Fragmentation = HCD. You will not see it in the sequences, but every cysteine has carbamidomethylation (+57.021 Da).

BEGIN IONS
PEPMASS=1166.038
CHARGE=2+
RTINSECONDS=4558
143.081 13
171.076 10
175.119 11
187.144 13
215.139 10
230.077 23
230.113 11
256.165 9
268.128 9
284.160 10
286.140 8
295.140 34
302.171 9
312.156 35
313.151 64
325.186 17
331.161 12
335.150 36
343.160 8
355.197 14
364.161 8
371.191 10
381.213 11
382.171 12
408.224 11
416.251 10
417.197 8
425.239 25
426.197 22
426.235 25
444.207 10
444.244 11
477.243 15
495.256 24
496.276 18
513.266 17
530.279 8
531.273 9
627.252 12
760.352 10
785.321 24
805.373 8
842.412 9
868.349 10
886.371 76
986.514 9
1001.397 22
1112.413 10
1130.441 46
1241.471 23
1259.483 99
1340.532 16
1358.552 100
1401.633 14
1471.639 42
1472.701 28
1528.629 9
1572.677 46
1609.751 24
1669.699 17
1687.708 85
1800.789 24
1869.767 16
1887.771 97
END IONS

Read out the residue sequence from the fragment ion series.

Precursor (2+) at m/z 1166.038: neutral mass 2330.061 Da.

Series: y; read from: C-terminus; start: water plus a proton (19.018):
y1 175.119: +156.101 = R
y2 335.150: +160.031 = C(+57.02)
y4 627.252: +292.102 = tentatively E + Y, order unknown
y6 785.321: +158.069 = tentatively A + S, or G + T, order unknown
y7 886.371: +101.050 = T
y8 1001.397: +115.026 = D
y9 1130.441: +129.044 = E
y10 1259.483: +129.042 = E
y11 1358.552: +99.069 = V
y12 1471.639: +113.087 = L/I
y13 1572.677: +101.038 = T
y14 1687.708: +115.031 = D
y15 1800.789: +113.081 = L/I
From the final y ion to the whole peptide (MH+): 530.28 = a gap, not read here

b ions read from the N-terminal end; the starting point is a proton (1.007):
b2 143.081: +142.074 = possibly A + A
b3 230.113: +87.032 = S
b4 331.161: +101.048 = T
b5 444.244: +113.083 = L/I
b6 531.273: +87.029 = S

These singly charged ions give only part of the sequence: <142.074>STLSLDTLVEEDT<158.069><292.102>CR. Leu and Ile weigh the same, so both are written L.

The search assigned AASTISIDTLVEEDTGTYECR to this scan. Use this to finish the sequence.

- AA: calculated 142.074, observed 142.074
- GT: calculated 158.069, observed 158.069
- YE: calculated 292.106, observed 292.102
Whole peptide: calculated 2330.058 Da, measured 2330.061.

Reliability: 99%
Peak identities: 143.081: b2, 175.119: y1, 187.144: int(TI-CO), 215.139: int(TI), 230.113: b3, 284.160: int(STI-H2O), 302.171: int(STI), 313.151: b4-H2O, 331.161: b4, 335.150: y2, 416.251: a5, 417.197: int(SIDT), 426.235: b5-H2O, 444.244: b5, 513.266: b6-H2O, 531.273: b6, 627.252: y4, 785.321: y6, 886.371: y7, 1001.397: y8, 1130.441: y9, 1241.471: y10-H2O, 1259.483: y10, 1340.532: y11-H2O, 1358.552: y11, 1471.639: y12, 1572.677: y13, 1669.699: y14-H2O, 1687.708: y14, 1800.789: y15